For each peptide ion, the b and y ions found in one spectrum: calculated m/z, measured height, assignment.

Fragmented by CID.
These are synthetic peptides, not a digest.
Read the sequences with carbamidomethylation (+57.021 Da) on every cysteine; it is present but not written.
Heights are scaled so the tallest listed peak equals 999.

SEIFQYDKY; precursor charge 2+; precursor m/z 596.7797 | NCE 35
182.081 320 y1
217.082 470 b2
294.637 20 y4(2+)
310.176 250 y2
330.166 440 b3
425.203 210 y3
432.200 70 y6(2+)
477.234 210 b4
488.742 290 y7(2+)
506.243 270 b8(2+)
553.264 40 y8(2+)
588.266 749 y4
605.293 180 b5
716.325 350 y5
768.356 240 b6
863.393 999 y6
883.383 380 b7
976.477 649 y7
1011.478 959 b8

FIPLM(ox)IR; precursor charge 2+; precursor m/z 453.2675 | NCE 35
261.160 280 b2
323.191 999 y5(2+)
435.238 20 y3
548.323 10 y4
645.375 759 y5

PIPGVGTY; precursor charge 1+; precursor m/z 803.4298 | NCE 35
464.287 40 b5
521.308 10 b6
593.293 999 y6
622.356 50 b7